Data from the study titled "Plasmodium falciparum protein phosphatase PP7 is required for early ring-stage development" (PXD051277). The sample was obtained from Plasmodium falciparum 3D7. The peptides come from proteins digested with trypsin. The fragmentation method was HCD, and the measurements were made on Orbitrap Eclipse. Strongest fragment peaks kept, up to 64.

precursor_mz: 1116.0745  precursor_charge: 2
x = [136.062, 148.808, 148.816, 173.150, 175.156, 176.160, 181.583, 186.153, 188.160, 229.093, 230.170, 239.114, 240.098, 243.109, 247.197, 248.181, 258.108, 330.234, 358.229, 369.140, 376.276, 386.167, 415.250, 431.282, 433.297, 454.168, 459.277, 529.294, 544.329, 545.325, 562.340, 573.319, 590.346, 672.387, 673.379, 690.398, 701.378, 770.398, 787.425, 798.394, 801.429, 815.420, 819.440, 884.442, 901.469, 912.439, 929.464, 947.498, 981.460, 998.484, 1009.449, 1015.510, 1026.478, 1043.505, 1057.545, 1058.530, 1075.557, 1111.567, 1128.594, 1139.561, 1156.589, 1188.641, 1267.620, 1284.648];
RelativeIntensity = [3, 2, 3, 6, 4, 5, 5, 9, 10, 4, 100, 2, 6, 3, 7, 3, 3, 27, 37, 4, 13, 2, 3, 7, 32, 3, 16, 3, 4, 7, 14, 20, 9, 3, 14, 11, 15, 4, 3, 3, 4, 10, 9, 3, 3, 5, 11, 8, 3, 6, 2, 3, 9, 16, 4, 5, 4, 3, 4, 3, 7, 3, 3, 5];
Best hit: (+229.16)-QTNQNNNLQQEQEGK(+229.16) (prob. 99%)
Formula: C85[13C]8H153N27[15N]2O34
Theoretical neutral mass: 2230.1344 Da
Precursor mass error: +0.0 ppm
Protein match: RNA helicase (PF3D7_1227100, Q8I5E7)
Residues: 364-378
Protein's organism: Plasmodium falciparum
Order taken from the database: none
Fragment ions: 376.276 y1 +K(+229.16), 433.297 y2 +G, 562.340 y3 +E, 690.398 y4 +Q, 819.440 y5 +E, 947.498 y6 +Q, 1075.557 y7 +Q, 1188.641 y8 +L, 358.229 b1 +(+229.16)-Q, 459.277 b2 +T, 573.319 b3 +N, 701.378 b4 +Q, 815.420 b5 +N, 929.464 b6 +N, 1043.505 b7 +N, 1156.589 b8 +L, 1284.648 b9 +Q, 544.329 y3-H2O, 672.387 y4-H2O, 801.429 y5-H2O, 1057.545 y7-H2O, 1058.530 y7-NH3, 798.394 b5-NH3, 912.439 b6-NH3, 1026.478 b7-NH3, 1139.561 b8-NH3, 1267.620 b9-NH3, 330.234 a1, 431.282 a2, 545.325 a3, 673.379 a4, 787.425 a5, 901.469 a6, 1015.510 a7, 1128.594 a8, 229.093 int NN, 240.098 int QE-H2O, 243.109 int NQ, 258.108 int QE, 386.167 int QQE, 230.170 whole tag